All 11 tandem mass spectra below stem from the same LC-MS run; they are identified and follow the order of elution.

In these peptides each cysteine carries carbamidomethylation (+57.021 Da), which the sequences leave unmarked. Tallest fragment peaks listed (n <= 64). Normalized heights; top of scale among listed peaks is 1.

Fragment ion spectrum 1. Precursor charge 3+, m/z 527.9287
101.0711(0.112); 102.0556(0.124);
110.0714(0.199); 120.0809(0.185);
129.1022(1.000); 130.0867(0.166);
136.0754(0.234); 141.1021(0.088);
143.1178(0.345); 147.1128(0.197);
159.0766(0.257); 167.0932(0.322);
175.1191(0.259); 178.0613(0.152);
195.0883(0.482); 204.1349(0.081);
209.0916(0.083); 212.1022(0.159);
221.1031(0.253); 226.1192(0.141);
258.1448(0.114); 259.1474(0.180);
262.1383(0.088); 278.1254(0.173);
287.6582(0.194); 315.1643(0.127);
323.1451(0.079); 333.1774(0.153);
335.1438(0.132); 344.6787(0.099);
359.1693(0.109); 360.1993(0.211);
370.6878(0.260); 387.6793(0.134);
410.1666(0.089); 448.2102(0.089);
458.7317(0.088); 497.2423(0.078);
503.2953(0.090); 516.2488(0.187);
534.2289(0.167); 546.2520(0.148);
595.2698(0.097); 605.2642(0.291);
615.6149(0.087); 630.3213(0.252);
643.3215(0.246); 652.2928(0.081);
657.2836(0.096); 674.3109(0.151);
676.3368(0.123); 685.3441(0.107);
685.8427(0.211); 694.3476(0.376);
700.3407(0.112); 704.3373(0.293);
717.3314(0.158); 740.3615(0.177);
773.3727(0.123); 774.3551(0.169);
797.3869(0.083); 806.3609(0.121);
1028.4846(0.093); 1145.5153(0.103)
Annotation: 175.1191 is y1, 360.1993 is y3, 344.6787 is y6++, 458.7317 is y8++, 630.3213 is y11++, 694.3476 is y12++, 195.0883 is b2, 323.1451 is b3, 704.3373 is b13++, 1028.4846 is y9-NH3, 685.3441 is y12-H2O++, 685.8427 is y12-NH3++, 167.0932 is a2, 101.0711 is immonium Q, 102.0556 is immonium E, 110.0714 is immonium H
Suggested sequence: GHQTLELDRGDGQR
Chance of being right: 0.90

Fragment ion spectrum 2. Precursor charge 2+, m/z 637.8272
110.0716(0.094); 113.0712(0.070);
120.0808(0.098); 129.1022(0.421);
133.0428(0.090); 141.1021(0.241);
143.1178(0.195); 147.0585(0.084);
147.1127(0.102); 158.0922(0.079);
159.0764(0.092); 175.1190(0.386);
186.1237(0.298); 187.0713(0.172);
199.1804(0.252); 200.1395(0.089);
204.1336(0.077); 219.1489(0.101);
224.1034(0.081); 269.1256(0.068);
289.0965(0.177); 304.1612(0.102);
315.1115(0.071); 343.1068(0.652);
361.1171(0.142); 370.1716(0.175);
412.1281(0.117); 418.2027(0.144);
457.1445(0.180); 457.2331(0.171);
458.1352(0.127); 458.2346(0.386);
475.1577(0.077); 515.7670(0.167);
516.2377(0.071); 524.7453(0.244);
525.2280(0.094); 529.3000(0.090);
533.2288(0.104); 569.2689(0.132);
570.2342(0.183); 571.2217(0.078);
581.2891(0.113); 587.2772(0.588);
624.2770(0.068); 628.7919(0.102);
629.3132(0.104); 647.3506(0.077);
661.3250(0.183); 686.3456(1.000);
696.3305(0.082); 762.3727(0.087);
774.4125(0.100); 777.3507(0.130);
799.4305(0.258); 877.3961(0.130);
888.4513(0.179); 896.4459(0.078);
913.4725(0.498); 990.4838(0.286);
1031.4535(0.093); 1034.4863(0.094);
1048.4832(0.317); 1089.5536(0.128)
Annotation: 175.1190 is y1, 304.1612 is y2, 418.2027 is y3, 533.2288 is y4, 661.3250 is y5, 774.4125 is y6, 888.4513 is y7, 1048.4832 is y8, 524.7453 is y8++, 581.2891 is y9++, 158.0922 is y1-NH3, 1031.4535 is y8-NH3, 199.1804 is a2, 629.3132 is p-NH3++, 133.0428 is immonium C(cam)
Suggested sequence: IICNIKDNER
Chance of being right: 0.99

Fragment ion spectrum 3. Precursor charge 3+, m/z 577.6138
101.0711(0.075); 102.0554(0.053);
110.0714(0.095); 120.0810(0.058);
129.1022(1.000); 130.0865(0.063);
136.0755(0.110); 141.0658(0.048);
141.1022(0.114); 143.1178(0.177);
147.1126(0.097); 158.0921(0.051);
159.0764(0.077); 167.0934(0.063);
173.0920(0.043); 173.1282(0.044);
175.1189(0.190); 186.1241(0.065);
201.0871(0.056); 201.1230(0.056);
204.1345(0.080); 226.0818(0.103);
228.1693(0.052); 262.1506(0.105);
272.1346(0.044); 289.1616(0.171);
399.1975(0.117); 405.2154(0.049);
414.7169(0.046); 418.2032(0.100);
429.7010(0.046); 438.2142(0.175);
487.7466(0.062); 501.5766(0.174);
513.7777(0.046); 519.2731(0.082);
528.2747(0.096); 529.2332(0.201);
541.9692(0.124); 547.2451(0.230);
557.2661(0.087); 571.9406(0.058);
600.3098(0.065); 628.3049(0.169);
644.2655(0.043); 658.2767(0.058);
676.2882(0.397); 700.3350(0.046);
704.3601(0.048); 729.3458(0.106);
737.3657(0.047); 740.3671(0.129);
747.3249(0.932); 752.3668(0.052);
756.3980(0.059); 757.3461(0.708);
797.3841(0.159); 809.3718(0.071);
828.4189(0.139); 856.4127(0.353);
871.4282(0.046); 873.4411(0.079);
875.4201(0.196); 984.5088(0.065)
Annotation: 175.1189 is y1, 289.1616 is y2, 418.2032 is y3, 547.2451 is y4, 676.2882 is y5, 747.3249 is y6, 875.4201 is y7, 438.2142 is y7++, 487.7466 is y8++, 501.5766 is y13+++, 809.3718 is y14++, 557.2661 is b5, 628.3049 is b6, 757.3461 is b7, 856.4127 is b8, 984.5088 is b9, 528.2747 is b10++, 158.0921 is y1-NH3, 272.1346 is y2-NH3, 529.2332 is y4-H2O, 658.2767 is y5-H2O, 429.7010 is y7-NH3++, 519.2731 is b10-H2O++, 201.1230 is a2, 600.3098 is a6, 729.3458 is a7, 828.4189 is a8, 571.9406 is p-NH3+++, 173.0920 is internal AE-CO, 201.0871 is internal AE, 228.1693 is internal VK, 102.0554 is immonium E
Suggested sequence: LDGRDAEVKAEEENR
Chance of being right: 0.99

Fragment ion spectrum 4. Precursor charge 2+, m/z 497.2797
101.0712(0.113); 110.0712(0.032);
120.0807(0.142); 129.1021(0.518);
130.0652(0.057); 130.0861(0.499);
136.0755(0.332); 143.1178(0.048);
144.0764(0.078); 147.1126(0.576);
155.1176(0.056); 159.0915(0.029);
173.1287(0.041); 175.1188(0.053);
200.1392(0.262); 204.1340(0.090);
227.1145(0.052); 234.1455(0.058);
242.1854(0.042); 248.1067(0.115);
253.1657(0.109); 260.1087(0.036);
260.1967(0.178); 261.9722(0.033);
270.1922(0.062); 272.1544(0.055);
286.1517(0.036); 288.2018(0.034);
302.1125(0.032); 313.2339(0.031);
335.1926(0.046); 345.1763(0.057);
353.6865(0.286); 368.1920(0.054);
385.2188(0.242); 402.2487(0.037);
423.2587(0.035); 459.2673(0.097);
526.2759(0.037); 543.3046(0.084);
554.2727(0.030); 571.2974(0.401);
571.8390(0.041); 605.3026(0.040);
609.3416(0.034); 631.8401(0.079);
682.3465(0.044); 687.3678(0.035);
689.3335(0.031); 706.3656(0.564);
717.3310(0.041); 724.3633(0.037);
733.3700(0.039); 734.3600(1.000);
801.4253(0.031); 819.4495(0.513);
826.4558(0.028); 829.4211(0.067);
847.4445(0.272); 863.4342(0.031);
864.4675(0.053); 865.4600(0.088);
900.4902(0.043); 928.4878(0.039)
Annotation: 147.1126 is y1, 260.1967 is y2, 423.2587 is y3, 609.3416 is y4, 724.3633 is y5, 270.1922 is b2, 385.2188 is b3, 571.2974 is b4, 286.1517 is b4++, 734.3600 is b5, 847.4445 is b6, 129.1021 is y1-H2O, 130.0861 is y1-NH3, 242.1854 is y2-H2O, 863.4342 is y6-NH3, 253.1657 is b2-NH3, 368.1920 is b3-NH3, 554.2727 is b4-NH3, 717.3310 is b5-NH3, 543.3046 is a4, 706.3656 is a5, 819.4495 is a6, 302.1125 is internal DW, 136.0755 is immonium Y, 159.0915 is immonium W
Suggested sequence: IRDWYLK
Chance of being right: 0.99

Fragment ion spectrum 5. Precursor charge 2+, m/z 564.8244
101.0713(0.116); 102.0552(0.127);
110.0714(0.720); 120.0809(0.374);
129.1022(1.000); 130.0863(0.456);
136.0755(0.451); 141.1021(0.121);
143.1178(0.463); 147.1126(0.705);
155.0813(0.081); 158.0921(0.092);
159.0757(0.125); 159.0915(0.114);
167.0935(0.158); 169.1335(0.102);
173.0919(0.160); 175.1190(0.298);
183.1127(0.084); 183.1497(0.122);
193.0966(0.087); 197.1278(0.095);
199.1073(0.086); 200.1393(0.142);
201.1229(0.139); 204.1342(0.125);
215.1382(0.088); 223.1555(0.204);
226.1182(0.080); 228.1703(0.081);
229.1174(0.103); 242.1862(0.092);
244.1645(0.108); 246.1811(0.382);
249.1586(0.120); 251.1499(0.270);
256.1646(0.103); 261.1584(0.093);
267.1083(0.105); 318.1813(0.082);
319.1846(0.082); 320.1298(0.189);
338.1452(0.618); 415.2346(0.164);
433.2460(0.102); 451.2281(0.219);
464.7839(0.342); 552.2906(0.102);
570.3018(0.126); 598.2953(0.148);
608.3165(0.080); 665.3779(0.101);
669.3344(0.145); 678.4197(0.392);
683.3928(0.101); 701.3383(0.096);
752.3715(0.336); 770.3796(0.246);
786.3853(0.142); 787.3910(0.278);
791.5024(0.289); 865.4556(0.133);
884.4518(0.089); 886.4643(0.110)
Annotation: 147.1126 is y1, 246.1811 is y2, 678.4197 is y6, 791.5024 is y7, 464.7839 is y8++, 338.1452 is b3, 451.2281 is b4, 598.2953 is b5, 669.3344 is b6, 770.3796 is b7, 129.1022 is y1-H2O, 130.0863 is y1-NH3, 228.1703 is y2-H2O, 752.3715 is b7-H2O, 865.4556 is b8-H2O, 173.0919 is a2, 570.3018 is a5, 197.1278 is internal TI-H2O, 215.1382 is internal TI, 223.1555 is internal HL-CO, 251.1499 is internal HL, 261.1584 is internal LF, 267.1083 is internal EH, 433.2460 is internal LFAT, 102.0552 is immonium E, 110.0714 is immonium H, 120.0809 is immonium F
Suggested sequence: AEHLFATIVK
Chance of being right: 0.99

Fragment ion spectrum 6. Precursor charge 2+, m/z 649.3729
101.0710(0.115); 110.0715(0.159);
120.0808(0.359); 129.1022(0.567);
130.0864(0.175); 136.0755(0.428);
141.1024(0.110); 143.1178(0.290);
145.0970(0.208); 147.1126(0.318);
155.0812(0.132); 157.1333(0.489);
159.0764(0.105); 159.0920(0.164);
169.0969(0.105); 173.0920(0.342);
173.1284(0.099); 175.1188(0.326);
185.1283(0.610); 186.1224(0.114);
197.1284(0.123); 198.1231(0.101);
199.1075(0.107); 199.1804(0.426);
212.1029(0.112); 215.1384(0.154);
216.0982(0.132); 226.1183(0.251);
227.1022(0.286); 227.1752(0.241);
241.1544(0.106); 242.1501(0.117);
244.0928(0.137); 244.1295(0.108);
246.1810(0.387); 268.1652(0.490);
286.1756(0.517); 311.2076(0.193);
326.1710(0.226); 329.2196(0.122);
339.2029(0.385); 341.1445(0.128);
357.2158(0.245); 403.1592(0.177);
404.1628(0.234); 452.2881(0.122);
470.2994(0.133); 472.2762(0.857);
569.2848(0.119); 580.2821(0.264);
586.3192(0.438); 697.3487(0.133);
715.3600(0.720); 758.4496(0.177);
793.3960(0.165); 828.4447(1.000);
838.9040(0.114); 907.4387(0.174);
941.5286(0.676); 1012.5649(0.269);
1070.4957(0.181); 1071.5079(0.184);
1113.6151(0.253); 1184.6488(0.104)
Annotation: 147.1126 is y1, 246.1810 is y2, 472.2762 is y4, 586.3192 is y5, 715.3600 is y6, 828.4447 is y7, 941.5286 is y8, 1012.5649 is y9, 1113.6151 is y10, 1184.6488 is y11, 185.1283 is b2, 286.1756 is b3, 357.2158 is b4, 470.2994 is b5, 129.1022 is y1-H2O, 130.0864 is y1-NH3, 697.3487 is y6-H2O, 268.1652 is b3-H2O, 339.2029 is b4-H2O, 452.2881 is b5-H2O, 157.1333 is a2, 329.2196 is a4, 145.0970 is internal AT-CO, 155.0812 is internal AT-H2O, 173.0920 is internal AT, 199.1075 is internal PE-CO, 199.1804 is internal LL-CO, 212.1029 is internal NP, 216.0982 is internal EN-CO, 226.1183 is internal ATA-H2O, 227.1022 is internal PE, 227.1752 is internal LL, 244.0928 is internal EN, 244.1295 is internal ATA, 326.1710 is internal PEV, 341.1445 is internal ENP
Suggested sequence: LATALLENPEVK
Chance of being right: 0.99

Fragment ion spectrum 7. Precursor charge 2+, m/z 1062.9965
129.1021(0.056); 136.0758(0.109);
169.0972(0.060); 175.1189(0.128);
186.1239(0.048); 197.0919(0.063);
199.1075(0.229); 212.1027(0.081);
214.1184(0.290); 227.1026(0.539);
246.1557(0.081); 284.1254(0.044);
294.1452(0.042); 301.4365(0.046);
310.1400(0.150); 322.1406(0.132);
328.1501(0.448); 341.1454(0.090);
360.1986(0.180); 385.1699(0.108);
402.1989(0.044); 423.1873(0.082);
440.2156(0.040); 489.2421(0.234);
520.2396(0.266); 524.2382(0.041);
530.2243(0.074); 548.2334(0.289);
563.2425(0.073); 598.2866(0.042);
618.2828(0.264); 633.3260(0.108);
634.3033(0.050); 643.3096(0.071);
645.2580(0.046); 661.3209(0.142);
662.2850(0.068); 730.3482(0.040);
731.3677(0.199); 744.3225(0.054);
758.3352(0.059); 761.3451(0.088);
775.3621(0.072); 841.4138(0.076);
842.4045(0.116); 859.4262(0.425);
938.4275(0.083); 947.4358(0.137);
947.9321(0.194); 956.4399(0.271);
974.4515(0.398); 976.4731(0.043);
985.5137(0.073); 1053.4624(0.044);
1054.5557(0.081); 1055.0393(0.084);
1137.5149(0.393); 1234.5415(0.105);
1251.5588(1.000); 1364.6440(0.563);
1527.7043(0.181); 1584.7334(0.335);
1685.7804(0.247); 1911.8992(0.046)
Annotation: 175.1189 is y1, 246.1557 is y2, 360.1986 is y3, 489.2421 is y4, 618.2828 is y5, 731.3677 is y6, 859.4262 is y7, 974.4515 is y8, 1137.5149 is y9, 1251.5588 is y10, 1364.6440 is y11, 1527.7043 is y12, 1584.7334 is y13, 1685.7804 is y14, 956.4399 is y16++, 214.1184 is b2, 440.2156 is b4, 598.2866 is b6, 761.3451 is b7, 841.4138 is y7-H2O, 842.4045 is y7-NH3, 1234.5415 is y10-NH3, 947.4358 is y16-H2O++, 947.9321 is y16-NH3++, 197.0919 is b2-NH3, 294.1452 is b3-NH3, 423.1873 is b4-NH3, 524.2382 is b5-NH3, 744.3225 is b7-NH3, 186.1239 is a2, 199.1075 is internal PE-CO, 212.1027 is internal NP, 227.1026 is internal PE, 310.1400 is internal PET-H2O, 322.1406 is internal TGY, 328.1501 is internal PET, 341.1454 is internal NPE, 385.1699 is internal PETG, 520.2396 is internal YDQL, 548.2334 is internal PETGY, 661.3209 is internal PETGYI, 136.0758 is immonium Y
Suggested sequence: VNPETGYINYDQLEENAR
Chance of being right: 0.99

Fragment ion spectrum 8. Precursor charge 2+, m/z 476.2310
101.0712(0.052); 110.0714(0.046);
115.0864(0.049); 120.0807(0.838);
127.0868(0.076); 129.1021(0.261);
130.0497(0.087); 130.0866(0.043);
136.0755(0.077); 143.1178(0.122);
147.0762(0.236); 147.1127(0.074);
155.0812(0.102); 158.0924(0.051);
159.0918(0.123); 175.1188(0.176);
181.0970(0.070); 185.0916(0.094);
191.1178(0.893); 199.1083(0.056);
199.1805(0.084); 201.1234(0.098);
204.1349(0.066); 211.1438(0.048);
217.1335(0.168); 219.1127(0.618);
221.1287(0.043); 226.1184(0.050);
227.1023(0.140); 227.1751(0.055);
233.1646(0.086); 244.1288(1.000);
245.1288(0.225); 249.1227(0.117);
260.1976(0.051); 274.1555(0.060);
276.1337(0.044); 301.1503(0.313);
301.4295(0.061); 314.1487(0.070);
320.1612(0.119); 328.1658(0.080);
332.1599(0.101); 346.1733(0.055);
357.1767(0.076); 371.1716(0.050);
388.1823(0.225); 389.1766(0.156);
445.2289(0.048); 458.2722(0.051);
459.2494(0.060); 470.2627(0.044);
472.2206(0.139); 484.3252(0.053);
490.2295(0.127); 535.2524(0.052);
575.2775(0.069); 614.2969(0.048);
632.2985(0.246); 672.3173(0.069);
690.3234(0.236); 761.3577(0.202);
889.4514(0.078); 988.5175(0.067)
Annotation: 147.0762 is y1, 244.1288 is y2, 301.1503 is y3, 388.1823 is y4, 535.2524 is y5, 632.2985 is y6, 219.1127 is b2, 320.1612 is b3, 130.0497 is y1-NH3, 226.1184 is y2-H2O, 227.1023 is y2-NH3, 614.2969 is y6-H2O, 690.3234 is b7-H2O, 191.1178 is a2, 127.0868 is internal GP-CO, 155.0812 is internal GP, 181.0970 is internal TP-H2O, 199.1083 is internal TP, 217.1335 is internal PF-CO, 221.1287 is internal FT-CO, 245.1288 is internal PF, 249.1227 is internal FT, 314.1487 is internal PFS-H2O, 328.1658 is internal FTP-H2O, 332.1599 is internal PFS, 346.1733 is internal FTP, 101.0712 is immonium Q, 120.0807 is immonium F
Suggested sequence: AFTPFSGPQ
Chance of being right: 0.99

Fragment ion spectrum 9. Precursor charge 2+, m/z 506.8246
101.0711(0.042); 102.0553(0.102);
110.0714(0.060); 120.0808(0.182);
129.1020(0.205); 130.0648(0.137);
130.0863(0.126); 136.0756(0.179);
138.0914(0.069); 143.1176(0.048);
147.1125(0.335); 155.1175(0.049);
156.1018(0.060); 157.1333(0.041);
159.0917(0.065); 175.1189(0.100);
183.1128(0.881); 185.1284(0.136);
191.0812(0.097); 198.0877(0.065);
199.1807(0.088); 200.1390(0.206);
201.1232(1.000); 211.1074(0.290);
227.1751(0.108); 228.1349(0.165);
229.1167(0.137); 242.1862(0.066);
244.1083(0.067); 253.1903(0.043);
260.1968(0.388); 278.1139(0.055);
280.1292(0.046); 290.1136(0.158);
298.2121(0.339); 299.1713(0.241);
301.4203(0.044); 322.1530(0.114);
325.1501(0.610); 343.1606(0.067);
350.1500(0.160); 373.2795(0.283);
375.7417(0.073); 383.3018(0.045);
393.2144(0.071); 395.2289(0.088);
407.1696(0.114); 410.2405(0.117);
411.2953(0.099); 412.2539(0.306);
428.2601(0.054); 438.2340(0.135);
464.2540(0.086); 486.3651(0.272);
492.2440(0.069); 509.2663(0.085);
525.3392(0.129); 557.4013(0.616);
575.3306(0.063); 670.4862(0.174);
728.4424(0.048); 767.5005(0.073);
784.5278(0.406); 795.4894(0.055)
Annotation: 147.1125 is y1, 260.1968 is y2, 373.2795 is y3, 486.3651 is y4, 557.4013 is y5, 670.4862 is y6, 784.5278 is y7, 229.1167 is b2, 343.1606 is b3, 129.1020 is y1-H2O, 130.0863 is y1-NH3, 242.1862 is y2-H2O, 767.5005 is y7-NH3, 211.1074 is b2-H2O, 325.1501 is b3-H2O, 438.2340 is b4-H2O, 509.2663 is b5-H2O, 102.0553 is a1, 201.1232 is a2, 157.1333 is internal LA-CO, 185.1284 is internal LA, 199.1807 is internal LL-CO, 200.1390 is internal NL-CO, 227.1751 is internal LL, 228.1349 is internal NL, 298.2121 is internal LAL, 299.1713 is internal NLA, 411.2953 is internal LALL, 412.2539 is internal NLAL
Suggested sequence: EVNLALLLK
Chance of being right: 0.99

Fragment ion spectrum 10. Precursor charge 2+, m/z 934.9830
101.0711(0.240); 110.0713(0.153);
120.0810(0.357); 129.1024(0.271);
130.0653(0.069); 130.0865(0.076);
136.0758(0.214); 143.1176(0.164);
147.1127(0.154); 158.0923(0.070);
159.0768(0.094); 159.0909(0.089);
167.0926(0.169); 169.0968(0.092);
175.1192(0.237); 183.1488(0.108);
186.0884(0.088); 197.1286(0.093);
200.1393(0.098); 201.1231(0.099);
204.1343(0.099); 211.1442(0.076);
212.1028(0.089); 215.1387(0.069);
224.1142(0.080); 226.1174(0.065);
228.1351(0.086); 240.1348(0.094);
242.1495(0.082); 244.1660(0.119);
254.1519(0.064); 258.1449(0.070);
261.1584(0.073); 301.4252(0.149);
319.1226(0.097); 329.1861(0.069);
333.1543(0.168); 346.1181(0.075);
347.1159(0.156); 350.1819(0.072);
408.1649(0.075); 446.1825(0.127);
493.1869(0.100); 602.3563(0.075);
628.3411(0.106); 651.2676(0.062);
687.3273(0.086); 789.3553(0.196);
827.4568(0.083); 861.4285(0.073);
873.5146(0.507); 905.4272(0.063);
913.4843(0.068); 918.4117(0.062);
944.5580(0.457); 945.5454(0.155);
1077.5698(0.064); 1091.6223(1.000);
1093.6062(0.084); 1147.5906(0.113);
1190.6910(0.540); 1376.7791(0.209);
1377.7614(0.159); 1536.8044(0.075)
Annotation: 175.1192 is y1, 602.3563 is y5, 873.5146 is y8, 944.5580 is y9, 1091.6223 is y10, 1190.6910 is y11, 1376.7791 is y12, 1536.8044 is y13, 333.1543 is b3, 493.1869 is b4, 158.0923 is y1-NH3, 159.0768 is internal GT, 186.0884 is internal GQ, 197.1286 is internal TL-H2O, 200.1393 is internal LN-CO, 201.1231 is internal TV, 215.1387 is internal TL, 228.1351 is internal LN, 319.1226 is internal CW-CO, 346.1181 is internal GQC, 347.1159 is internal CW, 101.0711 is immonium Q, 120.0810 is immonium F, 159.0909 is immonium W
Suggested sequence: FGQCWVFAGTLNTVLR
Chance of being right: 0.90

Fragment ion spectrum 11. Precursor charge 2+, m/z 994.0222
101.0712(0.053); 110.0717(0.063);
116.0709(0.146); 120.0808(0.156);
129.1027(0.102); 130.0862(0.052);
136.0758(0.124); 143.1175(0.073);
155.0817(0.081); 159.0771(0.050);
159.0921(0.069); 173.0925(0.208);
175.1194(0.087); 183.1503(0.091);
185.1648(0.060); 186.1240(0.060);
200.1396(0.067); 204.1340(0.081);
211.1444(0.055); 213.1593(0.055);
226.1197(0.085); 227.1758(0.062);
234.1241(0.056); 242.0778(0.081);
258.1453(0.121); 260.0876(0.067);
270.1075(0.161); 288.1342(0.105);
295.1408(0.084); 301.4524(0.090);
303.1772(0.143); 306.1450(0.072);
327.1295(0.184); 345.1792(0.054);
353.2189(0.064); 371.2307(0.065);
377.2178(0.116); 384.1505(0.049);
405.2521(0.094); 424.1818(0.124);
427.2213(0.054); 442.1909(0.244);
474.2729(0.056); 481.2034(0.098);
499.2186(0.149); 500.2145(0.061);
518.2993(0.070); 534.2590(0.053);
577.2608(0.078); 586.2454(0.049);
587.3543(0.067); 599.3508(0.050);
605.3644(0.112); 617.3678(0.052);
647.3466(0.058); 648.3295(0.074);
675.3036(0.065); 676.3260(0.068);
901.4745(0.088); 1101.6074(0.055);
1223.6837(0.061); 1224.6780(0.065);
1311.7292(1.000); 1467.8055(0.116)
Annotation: 175.1194 is y1, 303.1772 is y2, 675.3036 is y5, 901.4745 is y7, 1311.7292 is y11, 1467.8055 is y13, 260.0876 is b3, 577.2608 is b6, 676.3260 is b7, 242.0778 is b3-H2O, 258.1453 is internal SGL, 101.0712 is immonium Q, 120.0808 is immonium F
Suggested sequence: DSGLFGVPLTVLLEQDQR
Chance of being right: 0.90

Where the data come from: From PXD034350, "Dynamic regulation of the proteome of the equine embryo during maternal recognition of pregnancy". This one is from Equus caballus. The study examines how the proteome and transcriptome of the equine embryo change during maternal recognition of pregnancy. Embryos were collected by uterine flushing from mares on days 10 to 13 after ovulation, and proteins were compared mainly between small (≤5 mm) and large (≥7 mm) embryos. The sample: material: embryo (conceptus). The protein sample was treated with trypsin for digestion. Instrument = Q Exactive HF; fragmentation = HCD.